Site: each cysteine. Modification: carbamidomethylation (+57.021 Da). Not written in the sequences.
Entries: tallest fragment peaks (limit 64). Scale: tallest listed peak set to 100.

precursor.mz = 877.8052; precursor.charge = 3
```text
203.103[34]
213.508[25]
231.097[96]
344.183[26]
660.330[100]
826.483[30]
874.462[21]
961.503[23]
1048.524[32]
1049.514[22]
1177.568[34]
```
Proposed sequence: TELLAAARPGTLFIESSTIAVDEAR (90%)
Modifications: none
Molecular formula: C115H191N31O39
Mass error: +0.8 ppm
Share of listed intensity explained: 89%
Bonds covered: 8 of 24
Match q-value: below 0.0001
Stretches of unproven order: T1-E2, L4-R8, P9-I14, T18-I19, A20-R25
Matched peaks:
203.103,a2
231.097,b2
344.183,b3
660.330,y6
826.483,b8
874.462,y8
961.503,y9
1048.524,y10
1177.568,y11

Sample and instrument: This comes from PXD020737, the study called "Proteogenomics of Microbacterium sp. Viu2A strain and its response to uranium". The sample is from Microbacterium sp. Sample conditions: strain: Viu2A. The peptides result from digestion with trypsin. Instrument of acquisition: Q Exactive HF.